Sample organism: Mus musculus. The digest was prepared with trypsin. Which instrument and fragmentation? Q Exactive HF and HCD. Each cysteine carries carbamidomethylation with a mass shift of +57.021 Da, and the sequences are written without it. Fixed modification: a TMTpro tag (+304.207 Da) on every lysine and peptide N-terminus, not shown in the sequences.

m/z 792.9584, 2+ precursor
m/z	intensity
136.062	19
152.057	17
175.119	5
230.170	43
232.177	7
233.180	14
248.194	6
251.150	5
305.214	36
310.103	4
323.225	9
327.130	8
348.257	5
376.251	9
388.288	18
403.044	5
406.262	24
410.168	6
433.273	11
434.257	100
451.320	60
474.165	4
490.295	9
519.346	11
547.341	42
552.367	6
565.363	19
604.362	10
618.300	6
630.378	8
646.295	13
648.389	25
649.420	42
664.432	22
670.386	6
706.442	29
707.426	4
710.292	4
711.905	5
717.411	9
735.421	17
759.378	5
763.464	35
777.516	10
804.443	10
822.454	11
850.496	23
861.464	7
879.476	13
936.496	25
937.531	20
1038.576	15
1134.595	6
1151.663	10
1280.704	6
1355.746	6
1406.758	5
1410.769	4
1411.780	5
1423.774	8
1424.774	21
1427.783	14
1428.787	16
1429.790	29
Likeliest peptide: ELTSSGGPTK
P(correct): 99%
Alternatives: n/a
Molecular formula: C56[13C]14H119N13[15N]4O23
Calculated mass: 1583.9016 Da
Bond coverage: 9 of 9
Peak identities: intact tag = 305.214, a1+ = 406.262, b1+ = 434.257, y1+ = 451.320, a2+ = 519.346, b2+ = 547.341, y2+ = 552.367, b3-H2O+ = 630.378, b3+ = 648.389, y3+ = 649.420, y4+ = 706.442, a4+ = 707.426, b4-H2O+ = 717.411, b4+ = 735.421, y5+ = 763.464, b5-H2O+ = 804.443, b5+ = 822.454, y6+ = 850.496, b6-H2O+ = 861.464, b6+ = 879.476, b7+ = 936.496, y7+ = 937.531, y8+ = 1038.576, b9+ = 1134.595, y9+ = 1151.663